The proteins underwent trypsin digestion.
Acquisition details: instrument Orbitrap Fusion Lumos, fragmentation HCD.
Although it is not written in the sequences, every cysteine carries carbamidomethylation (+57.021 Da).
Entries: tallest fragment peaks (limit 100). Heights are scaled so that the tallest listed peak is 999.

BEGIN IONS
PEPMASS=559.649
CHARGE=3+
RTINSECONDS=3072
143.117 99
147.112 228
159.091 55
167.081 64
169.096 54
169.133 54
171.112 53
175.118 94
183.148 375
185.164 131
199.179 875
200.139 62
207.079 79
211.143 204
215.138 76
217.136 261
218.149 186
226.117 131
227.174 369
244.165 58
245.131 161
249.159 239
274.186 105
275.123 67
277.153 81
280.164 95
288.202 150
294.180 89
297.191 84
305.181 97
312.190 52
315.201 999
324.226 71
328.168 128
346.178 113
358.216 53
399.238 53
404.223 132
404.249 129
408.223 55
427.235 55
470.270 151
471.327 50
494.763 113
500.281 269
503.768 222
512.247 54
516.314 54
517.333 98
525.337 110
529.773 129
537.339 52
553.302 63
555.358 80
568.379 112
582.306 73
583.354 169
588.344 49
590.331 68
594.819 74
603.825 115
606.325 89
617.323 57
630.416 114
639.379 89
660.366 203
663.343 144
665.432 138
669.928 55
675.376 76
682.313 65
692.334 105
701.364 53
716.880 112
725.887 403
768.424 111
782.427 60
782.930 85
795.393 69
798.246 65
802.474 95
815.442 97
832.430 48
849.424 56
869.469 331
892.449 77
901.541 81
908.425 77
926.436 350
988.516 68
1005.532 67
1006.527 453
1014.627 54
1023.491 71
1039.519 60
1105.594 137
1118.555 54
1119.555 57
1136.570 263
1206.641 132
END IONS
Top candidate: IIMLTVHTENPLPAK - secure
Modified residues: none
Calculated mass: 1675.9331 Da
Observed mass: 1675.925 Da
Matched peaks: 147.112 is y1; 218.149 is y2; 315.201 is y3; 525.337 is y5; 639.379 is y6; 768.424 is y7; 869.469 is y8; 1006.527 is y9; 503.768 is y9²⁺; 1105.594 is y10; 553.302 is y10²⁺; 1206.641 is y11; 603.825 is y11²⁺; 660.366 is y12²⁺; 725.887 is y13²⁺; 782.427 is y14²⁺; 227.174 is b2; 358.216 is b3; 200.139 is y2-H2O; 297.191 is y3-H2O; 988.516 is y9-H2O; 494.763 is y9-H2O²⁺; 594.819 is y11-H2O²⁺; 716.880 is y13-H2O²⁺; 199.179 is a2; 169.096 is int(PA); 183.148 is int(PL-CO); 211.143 is int(PL); 215.138 is int(LT); 217.136 is int(IM-CO); 245.131 is int(IM); 328.168 is int(MLT-H2O); 346.178 is int(MLT); 782.930 is y14²⁺ 13C